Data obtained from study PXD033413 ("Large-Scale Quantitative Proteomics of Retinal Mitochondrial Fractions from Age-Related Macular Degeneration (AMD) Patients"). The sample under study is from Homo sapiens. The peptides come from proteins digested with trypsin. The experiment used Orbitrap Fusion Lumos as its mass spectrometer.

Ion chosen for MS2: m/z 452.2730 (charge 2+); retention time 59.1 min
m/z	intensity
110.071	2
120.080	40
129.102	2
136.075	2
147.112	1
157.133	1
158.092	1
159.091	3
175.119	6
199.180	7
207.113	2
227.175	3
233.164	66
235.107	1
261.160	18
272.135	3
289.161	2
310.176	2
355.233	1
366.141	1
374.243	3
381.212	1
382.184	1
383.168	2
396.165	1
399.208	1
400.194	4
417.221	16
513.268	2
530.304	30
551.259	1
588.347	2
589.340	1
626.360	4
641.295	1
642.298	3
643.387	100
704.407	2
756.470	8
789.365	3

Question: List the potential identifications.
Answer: FILIQNR (confident)

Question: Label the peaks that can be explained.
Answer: y5 (643.387), a2 (233.164), imm. F (120.080), y4 (530.304), b2 (261.160), y3 (417.221), y6 (756.470), internal IL-28 (199.180), y1 (175.119), y5-17 (626.360), y3-17 (400.194), internal IL (227.175), b3 (374.243), y2-17 (272.135), y2 (289.161), y1-17 (158.092), internal LIQ (355.233), y3-18 (399.208)

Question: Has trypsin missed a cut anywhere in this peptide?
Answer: Zero.